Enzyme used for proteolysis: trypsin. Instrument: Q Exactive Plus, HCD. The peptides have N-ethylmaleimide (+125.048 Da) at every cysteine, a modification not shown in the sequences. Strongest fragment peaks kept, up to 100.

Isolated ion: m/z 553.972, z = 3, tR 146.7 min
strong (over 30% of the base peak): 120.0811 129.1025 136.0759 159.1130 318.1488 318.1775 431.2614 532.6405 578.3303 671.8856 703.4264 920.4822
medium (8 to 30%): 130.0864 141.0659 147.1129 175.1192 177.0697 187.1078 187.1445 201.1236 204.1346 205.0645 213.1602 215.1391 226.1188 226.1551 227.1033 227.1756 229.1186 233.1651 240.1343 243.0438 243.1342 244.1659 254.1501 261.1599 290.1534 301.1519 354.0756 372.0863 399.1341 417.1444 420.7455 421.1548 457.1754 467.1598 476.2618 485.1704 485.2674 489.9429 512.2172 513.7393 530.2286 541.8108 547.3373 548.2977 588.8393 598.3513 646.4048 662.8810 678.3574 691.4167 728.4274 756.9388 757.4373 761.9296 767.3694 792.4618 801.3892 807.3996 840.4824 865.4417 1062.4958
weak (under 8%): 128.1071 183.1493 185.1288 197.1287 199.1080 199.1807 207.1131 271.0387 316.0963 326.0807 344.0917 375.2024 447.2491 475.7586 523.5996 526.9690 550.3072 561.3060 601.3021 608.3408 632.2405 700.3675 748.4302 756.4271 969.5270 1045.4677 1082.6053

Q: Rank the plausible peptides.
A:
#1 M(+15.99)GIFLLEHGVFRPK: very high

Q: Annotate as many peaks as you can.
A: {"y1": 147.1129, "y2": 244.1659, "y4": 547.3373, "y5": 646.4048, "y6": 703.4264, "y7": 840.4824, "y7^2+": 420.7455, "y8": 969.5270, "y8^2+": 485.2674, "y9": 1082.6053, "y9^2+": 541.8108, "y10^2+": 598.3513, "y11^2+": 671.8856, "y12^2+": 728.4274, "y13^2+": 756.9388, "b2": 205.0645, "b3": 318.1488, "y1-H2O": 129.1025, "y1-NH3": 130.0864, "y2-H2O": 226.1551, "y8-H2O^2+": 476.2618, "y11-H2O^2+": 662.8810, "y13-NH3^2+": 748.4302, "b2-CH4SO": 141.0659, "b3-CH4SO": 254.1501, "b7-CH4SO": 756.4271, "b12-NH3^2+": 700.3675, "a2": 177.0697, "a3": 290.1534, "precursor-CH4SO^3+": 532.6405, "precursor-NH3^3+": 548.2977, "Imm-F": 120.0811, "y13^2+ iso1": 757.4373}
Looks chimeric with: CSTIFINGK (2+), giving y2 204.1346, b2 316.0963, y3 318.1775, b3 417.1444, y4 431.2614, b4 530.2286, y5 578.3303, y6 691.4167, y7 792.4618